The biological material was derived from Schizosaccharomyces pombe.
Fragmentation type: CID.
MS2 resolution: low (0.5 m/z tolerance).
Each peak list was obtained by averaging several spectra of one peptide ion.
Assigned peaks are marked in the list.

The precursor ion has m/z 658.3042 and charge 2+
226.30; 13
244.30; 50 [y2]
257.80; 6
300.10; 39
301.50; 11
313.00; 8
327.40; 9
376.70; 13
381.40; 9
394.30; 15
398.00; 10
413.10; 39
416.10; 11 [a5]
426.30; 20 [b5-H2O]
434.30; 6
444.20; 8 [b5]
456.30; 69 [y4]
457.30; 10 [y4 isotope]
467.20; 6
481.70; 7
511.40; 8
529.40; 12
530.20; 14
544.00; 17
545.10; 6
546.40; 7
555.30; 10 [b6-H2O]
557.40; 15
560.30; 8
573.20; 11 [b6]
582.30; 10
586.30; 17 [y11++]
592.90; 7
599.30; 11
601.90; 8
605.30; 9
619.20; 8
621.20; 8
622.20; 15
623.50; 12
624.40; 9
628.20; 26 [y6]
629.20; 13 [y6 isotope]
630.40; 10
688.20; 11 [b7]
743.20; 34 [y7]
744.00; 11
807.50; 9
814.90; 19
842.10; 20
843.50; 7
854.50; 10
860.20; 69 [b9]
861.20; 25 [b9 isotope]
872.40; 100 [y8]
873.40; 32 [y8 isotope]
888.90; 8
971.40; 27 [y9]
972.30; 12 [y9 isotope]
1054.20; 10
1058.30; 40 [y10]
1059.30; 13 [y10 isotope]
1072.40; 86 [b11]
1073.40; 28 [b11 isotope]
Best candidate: SGLSVEDGDPDPK
Conf.: high
Competing matches: none close
PTMs: none; Cleavages seen: 8 of 12; Protein: UBX domain-containing protein 3 (ubx3, Q9UT81); Protein positions: 127-139; Organism: Schizosaccharomyces pombe; Stretches of unproven order: S1-G2, G8-D9, P10-D11, P12-K13